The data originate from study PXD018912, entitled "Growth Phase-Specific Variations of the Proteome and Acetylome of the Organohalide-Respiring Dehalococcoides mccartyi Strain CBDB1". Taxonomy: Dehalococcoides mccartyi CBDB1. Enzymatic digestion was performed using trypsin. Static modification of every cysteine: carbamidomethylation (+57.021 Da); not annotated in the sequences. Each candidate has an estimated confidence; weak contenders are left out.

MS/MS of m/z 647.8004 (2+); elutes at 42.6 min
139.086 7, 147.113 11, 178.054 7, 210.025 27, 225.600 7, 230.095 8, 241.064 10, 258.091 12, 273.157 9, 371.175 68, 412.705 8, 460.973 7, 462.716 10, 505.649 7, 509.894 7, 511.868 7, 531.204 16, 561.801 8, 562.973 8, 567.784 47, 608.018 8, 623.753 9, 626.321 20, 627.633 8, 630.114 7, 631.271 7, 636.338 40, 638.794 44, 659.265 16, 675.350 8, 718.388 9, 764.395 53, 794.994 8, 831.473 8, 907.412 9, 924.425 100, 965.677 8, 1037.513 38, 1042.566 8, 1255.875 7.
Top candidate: CPICGAPASSFK [0.99]
Precursor mass error: +1.3 ppm | Share of listed intensity explained: 66% | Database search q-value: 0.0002 | From protein: Rubrerythrin (cbdbA358, A0A916KLW9) | Residues the ladder does not order: G5-A6, P7-F11
Interpreted peaks:
y1	147.113
a2	230.095
b2	258.091
b3	371.175
y9^2+	462.716
b4	531.204
y11^2+	567.784
a6	631.271
y6	636.338
p-H2O^2+	638.794
b6	659.265
y8	764.395
y9	924.425
y10	1037.513